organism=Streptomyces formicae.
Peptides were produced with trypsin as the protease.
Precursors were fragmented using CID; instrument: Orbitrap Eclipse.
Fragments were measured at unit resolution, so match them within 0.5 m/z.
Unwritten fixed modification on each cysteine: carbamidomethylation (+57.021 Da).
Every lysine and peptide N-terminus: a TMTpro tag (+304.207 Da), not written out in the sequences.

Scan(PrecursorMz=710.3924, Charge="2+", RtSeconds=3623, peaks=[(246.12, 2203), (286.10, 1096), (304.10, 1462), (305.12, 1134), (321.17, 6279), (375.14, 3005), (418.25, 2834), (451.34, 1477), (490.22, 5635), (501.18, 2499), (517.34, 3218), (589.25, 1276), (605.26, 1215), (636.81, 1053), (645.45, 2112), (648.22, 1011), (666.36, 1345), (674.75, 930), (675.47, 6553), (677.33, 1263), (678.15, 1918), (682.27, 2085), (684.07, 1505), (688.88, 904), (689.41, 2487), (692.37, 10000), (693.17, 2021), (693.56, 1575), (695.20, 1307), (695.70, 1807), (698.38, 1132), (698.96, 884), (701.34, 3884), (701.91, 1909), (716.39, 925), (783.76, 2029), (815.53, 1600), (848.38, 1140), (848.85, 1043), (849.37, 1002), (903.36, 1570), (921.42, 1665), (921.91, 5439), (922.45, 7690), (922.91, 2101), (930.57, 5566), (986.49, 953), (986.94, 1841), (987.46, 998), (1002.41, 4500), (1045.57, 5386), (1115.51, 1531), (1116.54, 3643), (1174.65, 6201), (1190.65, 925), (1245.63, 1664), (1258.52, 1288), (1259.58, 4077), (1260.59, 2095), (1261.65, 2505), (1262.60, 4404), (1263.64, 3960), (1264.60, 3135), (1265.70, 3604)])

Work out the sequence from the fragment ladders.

The 2+ precursor ion, m/z 710.3924, has neutral mass 1418.770 Da.

y series, read from the C-terminus, starting from water plus a proton (19.018):
y2 246.12: +227.10 = possibly A + R, or L/I + N, or Q + V
y3 375.14: +129.02 = E
y4 490.22: +115.08 = D
y5 605.26: +115.04 = D
y 903.36: +298.10 = a gap that this step does not resolve
y 1002.41: +99.05 = V
MH+ - last y ion: 417.37 = L/I with the terminal +304.21

For the b series, read from the N-terminus and start from a proton (1.007):
b1 418.25: +417.24 = L/I with the terminal +304.21
b2 517.34: +99.09 = V
b3 645.45: +128.11 = Q
b4 716.39: +70.94 = A
b5 815.53: +99.14 = V
b6 930.57: +115.04 = D
b7 1045.57: +115.00 = D
b8 1174.65: +129.08 = E
b9 1245.63: +70.98 = A
From the last b ion to the whole peptide (MH+ - H2O): 156.14 = R

Answer: the peptide is LVQAVDDEAR, with calculated mass 1418.769 Da. The ladders do not distinguish L from I.

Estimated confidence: 99%
Fragment assignments: y2 (246.12); y3 (375.14); y4 (490.22); y5 (605.26); y8 (903.36); y9 (1002.41); b1 (418.25); b2 (517.34); b3 (645.45); b4 (716.39); b5 (815.53); b6 (930.57); b7 (1045.57); b8 (1174.65); b9 (1245.63); b4-H2O (698.38); parent-H2O++ (701.34)